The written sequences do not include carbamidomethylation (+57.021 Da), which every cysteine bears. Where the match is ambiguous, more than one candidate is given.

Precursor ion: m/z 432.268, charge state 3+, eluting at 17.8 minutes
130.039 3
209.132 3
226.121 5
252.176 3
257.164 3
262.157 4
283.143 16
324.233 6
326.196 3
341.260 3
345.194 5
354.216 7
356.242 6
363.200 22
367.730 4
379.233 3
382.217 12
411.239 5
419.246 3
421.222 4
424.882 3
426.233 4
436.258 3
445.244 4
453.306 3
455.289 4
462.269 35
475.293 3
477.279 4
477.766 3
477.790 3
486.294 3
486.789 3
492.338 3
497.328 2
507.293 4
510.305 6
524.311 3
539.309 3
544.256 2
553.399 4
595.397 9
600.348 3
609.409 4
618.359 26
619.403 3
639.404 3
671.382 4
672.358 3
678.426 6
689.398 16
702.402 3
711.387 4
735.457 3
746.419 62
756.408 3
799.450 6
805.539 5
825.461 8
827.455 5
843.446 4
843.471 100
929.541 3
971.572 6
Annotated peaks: 226.121 (int PGA), 283.143 (int PGAG), 324.233 (b3), 354.216 (int KPGA), 363.200 (y3), 367.730 (b8²⁺), 445.244 (y4-NH3), 462.269 (y4), 477.279 (y10-H2O²⁺), 600.348 (y6-H2O), 618.359 (y6), 671.382 (y7-H2O), 689.398 (y7), 746.419 (y8), 825.461 (y9-H2O), 843.471 (y9), 971.572 (y10)
Hits: {"PILKPGAGVVTSR": "high, 99%"}
PTMs: none; Theoretical neutral mass: 1293.7769 Da; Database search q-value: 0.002; Order taken from the database: P1-L3, T11-R13

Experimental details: The protease here was trypsin. Which instrument? timsTOF Pro.